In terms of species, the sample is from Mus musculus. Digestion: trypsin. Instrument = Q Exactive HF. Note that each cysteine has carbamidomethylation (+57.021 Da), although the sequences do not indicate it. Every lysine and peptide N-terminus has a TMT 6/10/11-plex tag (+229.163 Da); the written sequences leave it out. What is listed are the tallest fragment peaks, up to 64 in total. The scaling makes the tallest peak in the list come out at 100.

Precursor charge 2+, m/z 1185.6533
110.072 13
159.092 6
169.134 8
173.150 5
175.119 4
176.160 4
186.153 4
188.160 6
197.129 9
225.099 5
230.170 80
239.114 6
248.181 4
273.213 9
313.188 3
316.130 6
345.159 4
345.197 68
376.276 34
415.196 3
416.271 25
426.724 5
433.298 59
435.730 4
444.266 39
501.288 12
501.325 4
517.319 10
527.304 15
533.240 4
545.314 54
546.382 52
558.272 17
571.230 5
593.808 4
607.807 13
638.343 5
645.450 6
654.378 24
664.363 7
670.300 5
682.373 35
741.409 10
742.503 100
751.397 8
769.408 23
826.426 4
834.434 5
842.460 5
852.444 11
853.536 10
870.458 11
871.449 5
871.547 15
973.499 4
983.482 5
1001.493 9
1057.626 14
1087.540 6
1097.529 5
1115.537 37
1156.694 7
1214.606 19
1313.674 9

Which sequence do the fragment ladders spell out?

The 2+ precursor at m/z 1185.6533 corresponds to a neutral mass of 2369.292 Da.

y series, read from the C-terminus, beginning at water plus a proton (19.018):
y1 376.276: +357.258 = K(+229.16)
y2 433.298: +57.022 = G
y3 546.382: +113.084 = L/I
y4 645.450: +99.068 = V
y5 742.503: +97.053 = P
y6 871.547: +129.044 = E
y7 1057.626: +186.079 = W
y8 1156.694: +99.068 = V
MH+ - last y ion: 1213.61 = unidentified residues

b series | from N-terminus | start H+ (1.007):
b1 345.197: +344.190 = D with the terminal +229.16
b2 444.266: +99.069 = V
b3 545.314: +101.048 = T
b4 682.373: +137.059 = H
b5 769.408: +87.035 = S
b6 870.458: +101.050 = T
b7 1001.493: +131.035 = M
b8 1115.537: +114.044 = N
b9 1214.606: +99.069 = V
b10 1313.674: +99.068 = V

The spectrum is assigned to DVTHSTMNVVWEPVLGK, calculated mass 2369.282 Da. The steps do not tell L from I, so the letters chosen there are not shown by the ladders.

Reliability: almost certain, 99%
Identified fragments:
110.07 H immonium
159.09 W immonium
169.13 internal-PV-CO
197.13 internal-PV
225.10 internal-HS
230.17 intact tag
239.11 internal-TH
313.19 internal-NVV
316.13 internal-WE
345.16 internal-MNV
345.20 b_1
376.28 y_1
415.20 internal-VWE
416.27 a_2
433.30 y_2
444.27 b_2
517.32 a_3
527.30 b_3-H2O
545.31 b_3
546.38 y_3
558.27 b_8++
607.81 b_9++
645.45 y_4
654.38 a_4
664.36 b_4-H2O
682.37 b_4
741.41 a_5
742.50 y_5
751.40 b_5-H2O
769.41 b_5
842.46 a_6
852.44 b_6-H2O
853.54 y_6-H2O
870.46 b_6
871.55 y_6
973.50 a_7
983.48 b_7-H2O
1001.49 b_7
1057.63 y_7
1087.54 a_8
1097.53 b_8-H2O
1115.54 b_8
1156.69 y_8
1214.61 b_9
1313.67 b_10